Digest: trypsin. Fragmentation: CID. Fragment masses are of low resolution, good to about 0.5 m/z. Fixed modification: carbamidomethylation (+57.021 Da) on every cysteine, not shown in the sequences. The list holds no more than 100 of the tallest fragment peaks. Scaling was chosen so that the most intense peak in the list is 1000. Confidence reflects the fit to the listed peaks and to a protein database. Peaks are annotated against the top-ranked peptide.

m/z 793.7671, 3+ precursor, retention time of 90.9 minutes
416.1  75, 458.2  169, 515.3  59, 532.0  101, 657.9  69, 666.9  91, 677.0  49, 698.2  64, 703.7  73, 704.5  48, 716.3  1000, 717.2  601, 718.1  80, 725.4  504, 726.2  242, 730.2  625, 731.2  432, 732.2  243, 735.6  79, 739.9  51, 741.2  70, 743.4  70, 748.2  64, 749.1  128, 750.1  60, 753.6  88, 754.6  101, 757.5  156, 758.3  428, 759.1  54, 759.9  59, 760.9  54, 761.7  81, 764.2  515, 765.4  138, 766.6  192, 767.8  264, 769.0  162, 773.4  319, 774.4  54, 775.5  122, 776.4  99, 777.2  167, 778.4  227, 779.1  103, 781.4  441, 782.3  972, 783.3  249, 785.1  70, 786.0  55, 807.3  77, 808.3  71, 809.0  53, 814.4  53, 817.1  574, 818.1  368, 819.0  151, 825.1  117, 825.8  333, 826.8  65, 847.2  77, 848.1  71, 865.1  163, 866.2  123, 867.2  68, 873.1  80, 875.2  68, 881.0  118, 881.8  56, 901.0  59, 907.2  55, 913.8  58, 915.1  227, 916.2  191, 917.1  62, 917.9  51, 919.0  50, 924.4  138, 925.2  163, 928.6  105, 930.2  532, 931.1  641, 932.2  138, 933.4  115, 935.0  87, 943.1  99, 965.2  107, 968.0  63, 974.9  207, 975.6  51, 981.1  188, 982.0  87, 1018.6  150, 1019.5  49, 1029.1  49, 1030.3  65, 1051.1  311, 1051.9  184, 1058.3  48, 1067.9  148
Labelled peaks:
| m/z | ion |
|---|---|
| 532.0 | b5 |
| 716.3 | b14-18^2 |
| 725.4 | b14^2 |
| 730.2 | y6 |
| 748.2 | b7-18 |
| 758.3 | y14^2 |
| 782.3 | b15^2 |
| 807.3 | y15^2 |
| 817.1 | y7 |
| 818.1 | y7 13C |
| 825.8 | b16^2 |
| 881.0 | y16^2 |
| 924.4 | y17^2 |
| 930.2 | y8 |
Candidate: FVSVVSFVPSLSTVLSPETVER
Chance of being right: 90%
Close rivals: none
Mods: none; Formula: C109H175N25O34; Monoisotopic mass: 2378.2733 Da; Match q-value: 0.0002; Neutral mass: 2378.279 Da